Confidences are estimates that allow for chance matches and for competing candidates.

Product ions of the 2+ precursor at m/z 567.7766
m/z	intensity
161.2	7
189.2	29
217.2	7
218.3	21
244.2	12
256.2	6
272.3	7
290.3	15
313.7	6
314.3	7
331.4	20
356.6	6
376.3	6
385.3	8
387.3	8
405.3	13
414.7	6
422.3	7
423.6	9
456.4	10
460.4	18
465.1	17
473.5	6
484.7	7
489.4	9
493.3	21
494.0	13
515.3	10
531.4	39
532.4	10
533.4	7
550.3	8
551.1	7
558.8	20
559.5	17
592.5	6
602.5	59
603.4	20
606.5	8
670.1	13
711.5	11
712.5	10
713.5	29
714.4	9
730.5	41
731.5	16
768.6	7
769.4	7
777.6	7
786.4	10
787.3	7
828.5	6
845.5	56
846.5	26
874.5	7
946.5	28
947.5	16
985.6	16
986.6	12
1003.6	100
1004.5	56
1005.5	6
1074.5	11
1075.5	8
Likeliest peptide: MGTDQAAELAK
Match probability: 99%
Lower-ranked matches: nothing close
Chemical formula: C46H79N13O18S
Monoisotopic mass: 1133.5387 Da
Bond coverage: 9 of 10
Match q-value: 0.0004
Order taken from the database: A10-K11
Ions assigned:
  161.2 a2
  189.2 b2
  218.3 y2
  272.3 b3-H2O
  290.3 b3
  314.3 y3-NH3
  331.4 y3
  387.3 b4-H2O
  405.3 b4
  423.6 y8++
  460.4 y4
  515.3 b5-H2O
  531.4 y5
  532.4 y5 isotope
  558.8 precursor-H2O++
  602.5 y6
  603.4 y6 isotope
  713.5 y7-NH3
  714.4 y7-NH3 isotope
  730.5 y7
  731.5 y7 isotope
  786.4 b8-H2O
  828.5 y8-NH3
  845.5 y8
  846.5 y8 isotope
  946.5 y9
  947.5 y9 isotope
  1003.6 y10
  1004.5 y10 isotope

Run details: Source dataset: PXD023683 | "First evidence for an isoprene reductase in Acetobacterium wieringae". Sample conditions: organism: enrichment culture (Acetobacterium wieringae and Comamonas sp.); material: cells; medium: H2/bicarbonate minimal medium; treatment: no isoprene; time: 10 days. Protease: trypsin. Instrument: Orbitrap Fusion Lumos; fragmentation: HCD. Fragment m/z values are accurate only to about 0.5.